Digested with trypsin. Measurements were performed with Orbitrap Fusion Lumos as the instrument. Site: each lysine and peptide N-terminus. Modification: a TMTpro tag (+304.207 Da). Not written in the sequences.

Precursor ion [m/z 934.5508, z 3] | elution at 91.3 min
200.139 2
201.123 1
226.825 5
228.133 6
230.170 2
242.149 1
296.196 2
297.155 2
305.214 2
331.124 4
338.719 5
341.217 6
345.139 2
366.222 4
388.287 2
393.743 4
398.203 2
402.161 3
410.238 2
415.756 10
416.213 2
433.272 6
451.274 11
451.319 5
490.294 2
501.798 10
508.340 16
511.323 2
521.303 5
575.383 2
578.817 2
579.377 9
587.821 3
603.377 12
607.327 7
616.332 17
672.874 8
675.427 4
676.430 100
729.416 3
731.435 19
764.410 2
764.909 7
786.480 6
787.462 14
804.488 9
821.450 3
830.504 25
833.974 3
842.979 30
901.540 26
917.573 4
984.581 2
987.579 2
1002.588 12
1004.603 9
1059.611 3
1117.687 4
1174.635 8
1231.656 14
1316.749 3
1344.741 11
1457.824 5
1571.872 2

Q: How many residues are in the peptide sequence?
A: 22 amino acid residues.

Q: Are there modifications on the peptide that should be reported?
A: No, there is none to report.

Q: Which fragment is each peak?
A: 200.139 [int. QV-CO]; 201.123 [int. LS]; 228.133 [int. QV]; 242.149 [int. IQ]; 297.155 [int. QPA]; 305.214 [whole tag]; 331.124 [int. TGDG]; 338.719 [y4^2+]; 341.217 [int. IQV]; 345.139 [int. ATGD]; 410.238 [int. LQPA]; 433.272 [b1]; 451.319 [y1]; 490.294 [b2]; 508.340 [y2]; 575.383 [a3]; 579.377 [y3]; 603.377 [b3]; 676.430 [y4]; 731.435 [b4]; 787.462 [y5-NH3]; 804.488 [y5]; 830.504 [b5]; 901.540 [b6]; 917.573 [y6]; 984.581 [b7-H2O]; 987.579 [y7-NH3]; 1002.588 [b7]; 1004.603 [y7]; 1059.611 [b8]; 1117.687 [y8]; 1174.635 [b9]; 1231.656 [b10]; 1316.749 [a11]; 1344.741 [b11]; 1457.824 [b12]; 1571.872 [b13]

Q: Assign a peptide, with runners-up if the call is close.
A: QGIQVATGDGILNLLSLQPAGK
Match probability: 99%

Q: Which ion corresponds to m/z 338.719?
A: The ion observed at m/z 338.719 is y4^2+. It represents the last 4 residues (PAGK), charge 2+.